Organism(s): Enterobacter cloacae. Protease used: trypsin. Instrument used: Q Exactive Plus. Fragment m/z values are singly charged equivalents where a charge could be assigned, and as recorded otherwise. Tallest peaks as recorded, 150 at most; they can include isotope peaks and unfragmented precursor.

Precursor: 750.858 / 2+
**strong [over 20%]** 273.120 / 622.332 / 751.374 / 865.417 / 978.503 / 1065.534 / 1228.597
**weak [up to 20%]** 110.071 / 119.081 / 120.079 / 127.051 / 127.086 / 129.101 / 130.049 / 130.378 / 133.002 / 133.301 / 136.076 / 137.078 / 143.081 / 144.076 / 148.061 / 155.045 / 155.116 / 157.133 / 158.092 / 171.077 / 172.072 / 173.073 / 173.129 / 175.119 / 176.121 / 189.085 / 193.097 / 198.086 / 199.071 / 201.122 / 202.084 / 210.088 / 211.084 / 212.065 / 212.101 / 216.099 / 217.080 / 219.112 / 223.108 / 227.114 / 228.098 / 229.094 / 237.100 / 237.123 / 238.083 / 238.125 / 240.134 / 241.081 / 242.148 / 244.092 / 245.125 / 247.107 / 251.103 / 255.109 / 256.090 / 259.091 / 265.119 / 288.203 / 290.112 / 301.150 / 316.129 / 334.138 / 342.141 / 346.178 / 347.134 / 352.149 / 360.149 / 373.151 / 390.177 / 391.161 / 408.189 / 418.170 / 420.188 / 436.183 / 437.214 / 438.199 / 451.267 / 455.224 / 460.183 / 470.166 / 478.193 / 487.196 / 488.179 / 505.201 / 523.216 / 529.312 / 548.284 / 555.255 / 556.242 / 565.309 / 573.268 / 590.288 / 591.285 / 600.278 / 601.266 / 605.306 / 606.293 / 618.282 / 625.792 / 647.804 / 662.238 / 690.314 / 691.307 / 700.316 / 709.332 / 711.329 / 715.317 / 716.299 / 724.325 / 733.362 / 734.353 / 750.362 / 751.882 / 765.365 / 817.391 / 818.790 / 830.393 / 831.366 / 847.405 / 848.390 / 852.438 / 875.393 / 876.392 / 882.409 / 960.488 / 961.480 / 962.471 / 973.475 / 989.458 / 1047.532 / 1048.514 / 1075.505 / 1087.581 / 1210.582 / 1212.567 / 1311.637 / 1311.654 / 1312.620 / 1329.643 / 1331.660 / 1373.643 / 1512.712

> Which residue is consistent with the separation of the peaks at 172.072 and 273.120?
The difference is 101.048, which corresponds to threonine (T), residue mass 101.048.

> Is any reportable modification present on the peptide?
No, nothing to report.

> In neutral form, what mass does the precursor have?
Result 1499.701 Da; calc: (m/z − 1.00728) × 2.

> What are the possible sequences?
1. GNTYSINEGNYIR	high

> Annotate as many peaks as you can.
136.076 is Imm-Y, 137.078 is Imm-Y isotope, 144.076 is a2, 155.045 is b2-NH3, 158.092 is y1-NH3, 172.072 is b2, 173.129 is internal SI-CO, 175.119 is y1, 176.121 is y1 isotope, 198.086 is internal NT-H2O, 201.122 is internal SI, 216.099 is internal NT, 223.108 is internal YS-CO, 237.123 is internal TY-CO, 238.125 is internal TY-CO isotope, 244.092 is internal NE, 245.125 is a3, 247.107 is internal TY-H2O, 251.103 is internal YS, 255.109 is b3-H2O, 256.090 is b3-NH3, 265.119 is internal TY, 273.120 is b3, 288.203 is y2, 334.138 is internal TYS-H2O, 352.149 is internal TYS, 408.189 is a4, 418.170 is b4-H2O, 436.183 is b4, 451.267 is y3, 505.201 is b5-H2O, 523.216 is b5, 548.284 is y4-NH3, 565.309 is y4, 605.306 is y5-NH3, 606.293 is y10-NH3 2+, 622.332 is y5, 733.362 is y6-H2O, 734.353 is y6-NH3, 847.405 is y7-H2O, 848.390 is y7-NH3, 865.417 is y7, 960.488 is y8-H2O, 961.480 is y8-NH3, 978.503 is y8, 1047.532 is y9-H2O, 1048.514 is y9-NH3, 1065.534 is y9, 1210.582 is y10-H2O, 1228.597 is y10, 1311.637 is y11-H2O, 1312.620 is y11-NH3, 1329.643 is y11

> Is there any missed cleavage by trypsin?
Missed cleavages: none.

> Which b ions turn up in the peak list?
b2, b3, b4 and b5.

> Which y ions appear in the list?
y1, y2, y3, y4, y5, y7, y8, y9, y10 and y11.

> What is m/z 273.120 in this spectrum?
m/z: 273.120 | Ion: b3 | Description: the first 3 residues (GNT), charge 1+